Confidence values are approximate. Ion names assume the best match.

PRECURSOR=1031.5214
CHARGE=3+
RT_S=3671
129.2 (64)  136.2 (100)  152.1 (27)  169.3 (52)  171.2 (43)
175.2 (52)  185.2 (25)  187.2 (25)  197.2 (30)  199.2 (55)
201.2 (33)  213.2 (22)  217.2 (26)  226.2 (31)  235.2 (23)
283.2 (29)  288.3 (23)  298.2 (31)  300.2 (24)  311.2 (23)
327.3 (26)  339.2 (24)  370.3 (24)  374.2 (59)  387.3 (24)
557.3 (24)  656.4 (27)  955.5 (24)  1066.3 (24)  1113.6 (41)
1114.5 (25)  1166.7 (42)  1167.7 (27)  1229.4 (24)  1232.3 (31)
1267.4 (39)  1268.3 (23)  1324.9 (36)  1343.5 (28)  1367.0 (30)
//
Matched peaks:
171.2 → a2
175.2 → y1
199.2 → b2
298.2 → b3
370.3 → y3-NH3
387.3 → y3
557.3 → y5
656.4 → y6
955.5 → y9
1066.3 → y20(2+)
1113.6 → y11
1114.5 → y11+i
1267.4 → y23(2+)
1324.9 → y24(2+)
Suggested sequence: TPVM[+15.9949]DALW[+31.9898]ANRPHTLIDASGLEVGLPDR, 35%

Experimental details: Organism of origin: Escherichia coli. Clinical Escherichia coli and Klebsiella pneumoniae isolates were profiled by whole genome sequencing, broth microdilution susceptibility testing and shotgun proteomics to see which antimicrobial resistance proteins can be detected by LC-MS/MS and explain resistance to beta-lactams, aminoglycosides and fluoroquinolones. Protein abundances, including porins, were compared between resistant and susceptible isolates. Proteolysis was carried out with trypsin. Instrument: Orbitrap Fusion Lumos; fragmentation: HCD. MS2 resolution: low (0.5 m/z tolerance).